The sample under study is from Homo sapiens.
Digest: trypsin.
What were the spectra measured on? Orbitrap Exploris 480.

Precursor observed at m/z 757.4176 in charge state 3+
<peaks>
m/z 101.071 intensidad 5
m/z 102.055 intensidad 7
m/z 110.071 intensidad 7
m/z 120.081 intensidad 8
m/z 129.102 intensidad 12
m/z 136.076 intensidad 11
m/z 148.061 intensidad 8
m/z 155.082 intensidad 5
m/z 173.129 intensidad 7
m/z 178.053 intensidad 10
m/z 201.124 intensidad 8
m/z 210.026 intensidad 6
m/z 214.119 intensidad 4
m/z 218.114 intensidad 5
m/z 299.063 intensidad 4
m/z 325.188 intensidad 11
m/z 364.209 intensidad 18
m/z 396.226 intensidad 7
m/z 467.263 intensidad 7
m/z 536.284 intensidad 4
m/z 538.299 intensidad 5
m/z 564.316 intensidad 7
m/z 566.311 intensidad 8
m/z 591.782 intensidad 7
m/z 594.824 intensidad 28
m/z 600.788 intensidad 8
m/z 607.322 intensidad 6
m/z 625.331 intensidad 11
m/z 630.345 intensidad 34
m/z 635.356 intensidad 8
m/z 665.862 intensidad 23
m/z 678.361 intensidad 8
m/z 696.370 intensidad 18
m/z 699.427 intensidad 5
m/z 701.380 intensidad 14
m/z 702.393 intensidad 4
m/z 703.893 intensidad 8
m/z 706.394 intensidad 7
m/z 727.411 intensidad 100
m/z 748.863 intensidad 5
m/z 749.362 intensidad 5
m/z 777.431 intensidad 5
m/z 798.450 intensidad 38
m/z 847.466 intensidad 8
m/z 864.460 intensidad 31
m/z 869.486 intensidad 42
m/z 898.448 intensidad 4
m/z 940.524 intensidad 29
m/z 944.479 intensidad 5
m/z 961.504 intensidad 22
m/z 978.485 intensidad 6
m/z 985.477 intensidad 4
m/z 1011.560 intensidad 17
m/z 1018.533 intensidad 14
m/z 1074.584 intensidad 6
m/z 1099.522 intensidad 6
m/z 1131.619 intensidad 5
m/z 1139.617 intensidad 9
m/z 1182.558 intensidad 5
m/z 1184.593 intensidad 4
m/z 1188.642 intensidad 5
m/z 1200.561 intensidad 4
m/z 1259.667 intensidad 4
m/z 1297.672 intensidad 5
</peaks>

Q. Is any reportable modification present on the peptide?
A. No modifications to list.

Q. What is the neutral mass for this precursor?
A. In daltons, 2269.231, from (m/z − 1.00728) × 3.

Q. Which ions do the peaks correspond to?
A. 727.411 y7, 364.209 y7(2+), 798.450 y8, 869.486 y9, 940.524 y10, 1011.560 y11, 1139.617 y13, 703.893 y16(2+), 201.124 b2, 625.331 b8, 696.370 b9, 864.460 b11, 961.504 b12, 1018.533 b13, 1131.619 b14, 1188.642 b15, 1259.667 b16, 536.284 b7-H2O, 607.322 b8-H2O, 678.361 b9-H2O, 173.129 a2, 155.082 GP internal, 214.119 AAA internal, 325.188 PGLG internal, 396.226 PGLGA internal, 467.263 PGLGAA internal

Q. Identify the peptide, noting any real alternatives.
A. SLAGPAGAAPAPGLGAAAAAPGALVRD
Reliability: 0.99

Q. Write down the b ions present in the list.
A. b2, b8, b9, b11, b12, b13, b14, b15 and b16.

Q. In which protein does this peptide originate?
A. Beta-1,3-N-acetylglucosaminyltransferase lunatic fringe (LFNG, Q8NES3), residues 44 to 70.